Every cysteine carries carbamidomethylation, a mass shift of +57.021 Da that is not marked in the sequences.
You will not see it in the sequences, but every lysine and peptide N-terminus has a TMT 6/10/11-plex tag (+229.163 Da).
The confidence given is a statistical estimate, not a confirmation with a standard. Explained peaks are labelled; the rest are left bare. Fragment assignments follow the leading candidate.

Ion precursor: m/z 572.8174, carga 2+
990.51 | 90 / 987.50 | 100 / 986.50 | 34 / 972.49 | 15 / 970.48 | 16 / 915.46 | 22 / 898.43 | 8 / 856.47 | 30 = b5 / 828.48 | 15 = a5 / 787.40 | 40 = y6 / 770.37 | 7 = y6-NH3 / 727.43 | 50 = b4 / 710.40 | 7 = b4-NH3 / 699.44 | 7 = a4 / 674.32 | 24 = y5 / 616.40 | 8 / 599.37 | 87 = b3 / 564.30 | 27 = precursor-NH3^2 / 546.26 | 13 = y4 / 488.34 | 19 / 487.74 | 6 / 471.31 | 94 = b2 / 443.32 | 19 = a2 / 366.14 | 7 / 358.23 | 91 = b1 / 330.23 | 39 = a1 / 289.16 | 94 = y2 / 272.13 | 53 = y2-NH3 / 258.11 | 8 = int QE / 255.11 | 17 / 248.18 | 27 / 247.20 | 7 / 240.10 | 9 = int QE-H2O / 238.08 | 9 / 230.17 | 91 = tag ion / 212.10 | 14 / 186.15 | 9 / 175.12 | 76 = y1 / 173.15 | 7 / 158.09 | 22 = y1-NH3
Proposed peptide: QLQQENR (near certain, 99%)
PTMs: only the fixed ones; Theoretical neutral mass: 1143.6199 Da; Error: +0.3 ppm; Explained intensity: 68%; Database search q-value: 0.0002; Protein: Structural maintenance of chromosomes protein 3 (SMC3, Q9UQE7); Position in protein: 806-812; Organism: Homo sapiens; Observed mass: 1143.620 Da; Order not shown by the fragments: none

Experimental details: The specimen is from Homo sapiens. Digested with trypsin. Mass spectrometer Q Exactive, fragmentation HCD.